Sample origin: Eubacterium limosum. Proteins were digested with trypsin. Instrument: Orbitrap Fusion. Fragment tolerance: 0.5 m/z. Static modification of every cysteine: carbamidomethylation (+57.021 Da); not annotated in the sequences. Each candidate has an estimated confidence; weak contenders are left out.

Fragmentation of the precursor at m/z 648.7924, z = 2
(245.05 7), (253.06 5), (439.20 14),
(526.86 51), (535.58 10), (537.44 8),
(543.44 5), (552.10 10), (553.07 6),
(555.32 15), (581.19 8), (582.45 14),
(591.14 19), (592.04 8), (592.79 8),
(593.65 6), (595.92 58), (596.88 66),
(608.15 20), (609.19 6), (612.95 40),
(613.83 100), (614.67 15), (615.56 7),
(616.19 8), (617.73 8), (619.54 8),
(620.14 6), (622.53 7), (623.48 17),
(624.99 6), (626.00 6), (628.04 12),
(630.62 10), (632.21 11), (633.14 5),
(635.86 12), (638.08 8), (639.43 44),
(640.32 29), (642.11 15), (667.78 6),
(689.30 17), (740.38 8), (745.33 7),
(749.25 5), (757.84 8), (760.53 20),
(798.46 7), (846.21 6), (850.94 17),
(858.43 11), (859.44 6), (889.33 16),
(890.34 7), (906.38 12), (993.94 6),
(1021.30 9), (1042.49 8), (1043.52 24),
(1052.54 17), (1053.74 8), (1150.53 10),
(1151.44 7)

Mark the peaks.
{"245.05": "b2", "439.20": "y3", "526.86": "y8++", "552.10": "y4", "608.15": "b5", "609.19": "b5 isotope", "639.43": "precursor-H2O++", "689.30": "y5", "745.33": "b6", "760.53": "y6", "858.43": "b7", "859.44": "b7 isotope", "889.33": "y7", "890.34": "y7 isotope", "1021.30": "b8", "1052.54": "y8", "1150.53": "b9", "1151.44": "b9 isotope"}

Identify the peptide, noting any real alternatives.
DEYEAHIYEK (high)

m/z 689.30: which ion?
What appears at m/z 689.30 is y5, namely the last 5 residues (HIYEK), charge 1+.

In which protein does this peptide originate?
NADH dehydrogenase (B2M23_11930, A0AAC9QUJ7), residues 522 to 531.

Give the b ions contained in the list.
b2, b5, b6, b7, b8 and b9.

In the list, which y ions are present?
y3, y4, y5, y6, y7 and y8.